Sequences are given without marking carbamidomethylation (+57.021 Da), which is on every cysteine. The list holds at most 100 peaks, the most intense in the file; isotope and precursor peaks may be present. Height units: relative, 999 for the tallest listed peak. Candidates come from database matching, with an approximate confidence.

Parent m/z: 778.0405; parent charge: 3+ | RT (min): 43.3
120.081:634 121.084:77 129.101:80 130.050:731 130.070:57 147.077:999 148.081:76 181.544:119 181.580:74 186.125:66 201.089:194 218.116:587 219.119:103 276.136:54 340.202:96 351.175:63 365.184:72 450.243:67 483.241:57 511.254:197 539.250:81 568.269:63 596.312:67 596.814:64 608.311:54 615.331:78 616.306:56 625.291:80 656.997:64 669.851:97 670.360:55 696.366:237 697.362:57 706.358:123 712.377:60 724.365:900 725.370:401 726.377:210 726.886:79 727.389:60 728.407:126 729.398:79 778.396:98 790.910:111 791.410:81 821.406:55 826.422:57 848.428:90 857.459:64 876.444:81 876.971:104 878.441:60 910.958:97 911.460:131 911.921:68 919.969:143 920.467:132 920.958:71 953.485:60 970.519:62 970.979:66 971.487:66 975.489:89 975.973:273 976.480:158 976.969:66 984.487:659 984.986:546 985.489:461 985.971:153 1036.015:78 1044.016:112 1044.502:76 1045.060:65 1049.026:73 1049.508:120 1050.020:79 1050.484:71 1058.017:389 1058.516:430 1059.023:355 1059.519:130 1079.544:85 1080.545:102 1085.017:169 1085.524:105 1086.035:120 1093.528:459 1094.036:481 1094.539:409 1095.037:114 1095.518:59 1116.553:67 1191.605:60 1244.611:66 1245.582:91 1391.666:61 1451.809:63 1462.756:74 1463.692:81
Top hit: GKGMHGGVPGGKQFIENGSEFAQ
Match confidence: 99%
Modified residues: none | Calculated mass: 2331.1066 Da | Error: -3.0 ppm | Intensity explained: 79% | Bond coverage: 15 of 22 | Species: Homo sapiens | Order not fixed by the main ion series: G1-K2, G3-H5, G11-Q13, I15-E16, N17-G18
Interpreted peaks:
120.081,imm. F
121.084,imm. F+i
130.050,y1-17
147.077,y1
148.081,y1+i
186.125,b2
201.089,y2-17
218.116,y2
219.119,y2+i
276.136,QF internal
340.202,PGGK internal
365.184,y3
511.254,b5
568.269,b6
596.312,b13^2
596.814,b13^2+i
615.331,PGGKQF internal
625.291,b7
669.851,b14^2
696.366,a8
706.358,b8-18
724.365,b8
725.370,b8+i
726.377,b8+2i
790.910,b16^2
791.410,b16^2+i
821.406,b9
876.444,b18^2
878.441,b10
910.958,b19-18^2
911.460,y18^2
919.969,b19^2
920.467,b19^2+i
970.979,y19-18^2
971.487,y19-18^2+i
975.489,b20-18^2
975.973,b20-17^2
976.480,b20-17^2+i
984.487,b20^2
984.986,b20^2+i
985.489,b20^2+2i
1049.026,b21-18^2
1049.508,b21-17^2
1058.017,b21^2
1058.516,b21^2+i
1059.023,b21^2+2i
1059.519,b21^2+3i
1085.017,b22-17^2
1085.524,b22-17^2+i
1086.035,b22-17^2+2i
1093.528,b22^2
1094.036,b22^2+i
1094.539,b22^2+2i
1095.037,b22^2+3i
1191.605,b13

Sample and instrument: The analysed material came from Homo sapiens. Experimental condition: material: tear fluid; extract: endogenous peptides (10 kDa filtrate). Peptides analyzed as is, no protease digest. Fragmentation was carried out by HCD, with Orbitrap Eclipse as the instrument.